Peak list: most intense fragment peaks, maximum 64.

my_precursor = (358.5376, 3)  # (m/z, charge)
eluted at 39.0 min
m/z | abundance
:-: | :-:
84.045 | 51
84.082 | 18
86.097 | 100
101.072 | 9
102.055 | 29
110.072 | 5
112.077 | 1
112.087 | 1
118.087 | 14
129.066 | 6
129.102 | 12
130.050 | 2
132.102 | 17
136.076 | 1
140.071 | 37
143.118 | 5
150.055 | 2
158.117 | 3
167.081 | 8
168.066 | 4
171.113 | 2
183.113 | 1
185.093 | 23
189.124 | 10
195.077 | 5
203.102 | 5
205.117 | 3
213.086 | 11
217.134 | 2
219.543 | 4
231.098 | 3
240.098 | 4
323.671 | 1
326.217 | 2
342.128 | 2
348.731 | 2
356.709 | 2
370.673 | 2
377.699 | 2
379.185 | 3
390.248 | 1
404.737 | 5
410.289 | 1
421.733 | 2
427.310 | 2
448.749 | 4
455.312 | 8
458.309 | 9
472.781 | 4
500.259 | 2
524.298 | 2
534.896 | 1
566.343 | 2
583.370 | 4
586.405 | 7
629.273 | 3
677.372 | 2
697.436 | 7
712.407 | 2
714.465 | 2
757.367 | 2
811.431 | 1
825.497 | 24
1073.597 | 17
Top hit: ETEQKRLGL (high)
Modifications: none | Elemental formula: C45H80N14O16 | Mass error: +3.1 ppm | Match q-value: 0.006 | Observed mass: 1072.591 Da
Matched peaks:
  132.102 y1
  189.124 y2
  458.309 y4
  586.405 y5
  714.465 y6
  472.781 y8++
  231.098 b2
  171.113 y2-H2O
  697.436 y6-NH3
  825.497 y7-H2O
  213.086 b2-H2O
  342.128 b3-H2O
  377.699 b6-H2O++
  102.055 a1
  203.102 a2
  1073.597 precursor
  455.312 internal KRLG
  84.045 immonium E-H2O
  84.082 immonium K-NH3
  86.097 immonium L/I
  101.072 immonium Q
  112.087 immonium R-NH3

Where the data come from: Source organism: Homo sapiens. Recorded for this sample: extract: MHC class I immunoprecipitated peptides. The spectra come from peptides that were not subjected to protease digestion. What were the spectra measured on? orbitrap.